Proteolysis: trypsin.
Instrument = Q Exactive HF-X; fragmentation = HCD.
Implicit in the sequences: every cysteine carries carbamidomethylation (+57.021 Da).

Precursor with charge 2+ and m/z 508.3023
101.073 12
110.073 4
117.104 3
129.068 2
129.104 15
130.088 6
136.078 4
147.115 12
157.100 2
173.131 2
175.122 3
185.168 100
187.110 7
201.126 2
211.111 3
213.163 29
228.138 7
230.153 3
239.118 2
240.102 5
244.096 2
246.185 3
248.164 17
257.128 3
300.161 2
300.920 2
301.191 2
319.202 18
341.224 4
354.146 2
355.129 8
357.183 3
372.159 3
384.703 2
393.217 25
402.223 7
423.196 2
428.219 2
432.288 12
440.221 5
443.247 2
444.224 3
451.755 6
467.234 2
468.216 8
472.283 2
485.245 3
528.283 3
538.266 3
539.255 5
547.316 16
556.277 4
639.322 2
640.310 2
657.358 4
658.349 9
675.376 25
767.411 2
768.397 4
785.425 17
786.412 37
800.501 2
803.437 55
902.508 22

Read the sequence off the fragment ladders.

In neutral form, the 2+ precursor at m/z 508.3023 has a mass of 1014.590 Da.

Beginning at water plus a proton (19.018), read the y ions from the C-terminus:
y1 147.115: +128.097 = K
y2 248.164: +101.049 = T
y3 319.202: +71.038 = A
y4 432.288: +113.086 = L/I
y5 547.316: +115.028 = D
y6 675.376: +128.060 = Q
y7 803.437: +128.061 = Q
y8 902.508: +99.071 = V
The whole peptide (MH+) lies 113.09 above the last y ion, matching L/I

b series from the N-terminal end, starting value H+ (1.007):
b2 213.163: +212.156 = a gap consistent with L/I + V
b3 341.224: +128.061 = Q

With a calculated mass of 1014.571 Da, IVQQDLATK is the matched peptide. Note that the steps do not separate L from I.

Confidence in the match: very high
Interpreted peaks: 147.115 y1; 248.164 y2; 319.202 y3; 432.288 y4; 547.316 y5; 675.376 y6; 803.437 y7; 402.223 y7²⁺; 902.508 y8; 451.755 y8²⁺; 213.163 b2; 341.224 b3; 129.104 y1-H2O; 130.088 y1-NH3; 230.153 y2-H2O; 301.191 y3-H2O; 658.349 y6-NH3; 785.425 y7-H2O; 786.412 y7-NH3; 393.217 y7-H2O²⁺; 443.247 y8-NH3²⁺; 185.168 a2; 228.138 internal-VQ; 244.096 internal-QD; 257.128 internal-QQ; 300.161 internal-DLA; 357.183 internal-QDL; 372.159 internal-QQD; 428.219 internal-QDLA; 485.245 internal-QQDL; 101.073 imm. Q